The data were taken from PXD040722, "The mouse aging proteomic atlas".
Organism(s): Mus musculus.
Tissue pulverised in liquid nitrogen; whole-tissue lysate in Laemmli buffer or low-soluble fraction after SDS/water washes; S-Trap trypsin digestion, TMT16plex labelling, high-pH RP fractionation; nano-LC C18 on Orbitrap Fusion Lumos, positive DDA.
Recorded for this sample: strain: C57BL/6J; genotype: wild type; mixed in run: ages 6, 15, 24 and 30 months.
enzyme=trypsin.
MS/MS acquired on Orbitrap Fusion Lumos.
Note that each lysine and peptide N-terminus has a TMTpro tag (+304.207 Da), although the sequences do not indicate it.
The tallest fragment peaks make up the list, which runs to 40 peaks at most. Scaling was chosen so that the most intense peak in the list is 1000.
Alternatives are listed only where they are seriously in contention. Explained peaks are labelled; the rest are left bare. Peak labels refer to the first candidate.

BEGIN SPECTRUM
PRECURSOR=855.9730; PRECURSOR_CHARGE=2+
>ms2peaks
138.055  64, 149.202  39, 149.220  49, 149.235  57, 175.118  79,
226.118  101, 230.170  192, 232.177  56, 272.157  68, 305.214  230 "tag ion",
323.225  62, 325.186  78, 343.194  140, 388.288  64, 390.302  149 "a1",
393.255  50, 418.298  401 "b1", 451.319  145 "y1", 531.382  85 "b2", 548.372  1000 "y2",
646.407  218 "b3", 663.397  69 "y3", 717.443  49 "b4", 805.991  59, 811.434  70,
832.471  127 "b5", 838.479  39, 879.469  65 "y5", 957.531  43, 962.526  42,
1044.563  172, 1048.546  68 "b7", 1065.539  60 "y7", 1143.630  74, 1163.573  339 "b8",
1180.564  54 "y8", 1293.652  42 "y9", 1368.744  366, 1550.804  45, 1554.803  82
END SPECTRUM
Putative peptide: IIN[Deamidated]ADSEDPK 0.99
Mods: deamidation on N3
Chemical formula: C62[13C]14H125N13[15N]4O26
Calculated mass: 1709.9333 Da
Share of listed intensity explained: 60%
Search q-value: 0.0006
Source protein: 26S proteasome regulatory subunit 7 (Psmc2, P46471)
Protein positions: 101-110
Measured neutral mass: 1709.931 Da